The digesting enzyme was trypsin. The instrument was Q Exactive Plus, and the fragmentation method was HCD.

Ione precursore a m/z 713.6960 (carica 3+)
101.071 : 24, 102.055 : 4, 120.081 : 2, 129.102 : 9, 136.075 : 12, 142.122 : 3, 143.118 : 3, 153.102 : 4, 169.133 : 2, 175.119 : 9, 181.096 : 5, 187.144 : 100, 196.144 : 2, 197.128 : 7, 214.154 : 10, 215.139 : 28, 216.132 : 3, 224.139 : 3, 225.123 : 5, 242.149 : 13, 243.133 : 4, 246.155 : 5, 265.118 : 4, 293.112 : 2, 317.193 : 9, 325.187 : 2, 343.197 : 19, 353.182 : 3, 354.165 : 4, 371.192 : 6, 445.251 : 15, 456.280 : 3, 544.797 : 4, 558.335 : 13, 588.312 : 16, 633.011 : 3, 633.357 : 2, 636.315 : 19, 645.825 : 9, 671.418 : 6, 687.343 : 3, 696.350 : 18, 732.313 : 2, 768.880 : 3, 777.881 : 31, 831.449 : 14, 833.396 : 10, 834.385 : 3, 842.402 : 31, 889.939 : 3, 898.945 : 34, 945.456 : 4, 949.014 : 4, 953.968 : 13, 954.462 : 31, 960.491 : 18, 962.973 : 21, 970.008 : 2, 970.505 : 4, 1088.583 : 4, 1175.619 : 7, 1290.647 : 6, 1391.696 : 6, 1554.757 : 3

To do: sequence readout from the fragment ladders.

From precursor m/z 713.6960 and charge 3+, the neutral mass comes to 2138.066 Da.

y-ion series, C-terminus onward, starting at 19.018 (water plus a proton):
y1 175.119: +156.101 = R
y2 246.155: +71.036 = A
y3 317.193: +71.038 = A
y4 445.251: +128.058 = Q
y5 558.335: +113.084 = L/I
y6 671.418: +113.083 = L/I
y7 831.449: +160.031 = C(+57.02)
y8 960.491: +129.042 = E
y9 1088.583: +128.092 = K
y10 1175.619: +87.036 = S
y11 1290.647: +115.028 = D
y12 1391.696: +101.049 = T
y13 1554.757: +163.061 = Y
How far from the last y ion to MH+? 584.32 = residues left unassigned

b series | from N-terminus | start H+ (1.007):
b2 215.139: +214.132 = possibly L/I + T
b3 343.197: +128.058 = Q
b4 456.280: +113.083 = L/I

Between the cleavages of b 456.280 and y 1554.757, by the precursor mass: 129.04 = E

Together the steps give <214.132>QLEYTDSKEC(cam)LLQAAR, with each open stretch written as its mass. Any L could be I.

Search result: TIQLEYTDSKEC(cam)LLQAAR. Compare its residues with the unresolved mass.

TI weighs 214.132, for the gap of 214.132.
The whole peptide comes to 2138.068 Da, against 2138.066 measured.

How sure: high
Interpreted peaks: 187.144 a2; 898.945 y15(2+); 777.881 y13(2+); 842.402 y14(2+); 954.462 y16-17(2+); 215.139 b2; 101.071 imm(Q); 962.973 y16(2+); 343.197 b3; 696.350 y12(2+); 960.491 y8; 588.312 y10(2+); 445.251 y4; 831.449 y7; 953.968 y16-18(2+); 558.335 y5; 242.149 int. IQ; 136.075 imm(Y); 833.396 y14-18(2+); 214.154 int. IQ-28; 175.119 y1; 317.193 y3; 645.825 y11(2+); 197.128 b2-18; 1175.619 y10; 1391.696 y12; 1290.647 y11; 371.192 int. QLE; 671.418 y6; 225.123 int. LE-18; 246.155 y2; 1088.583 y9; 243.133 int. LE; 102.055 imm(E); 265.118 int. YT; 544.797 y9(2+); 768.880 y13-18(2+); 1554.757 y13; 216.132 int. SK; 456.280 b4; 889.939 y15-18(2+); 353.182 int. QLE-18; 687.343 y12-18(2+); 293.112 int. EY; 325.187 b3-18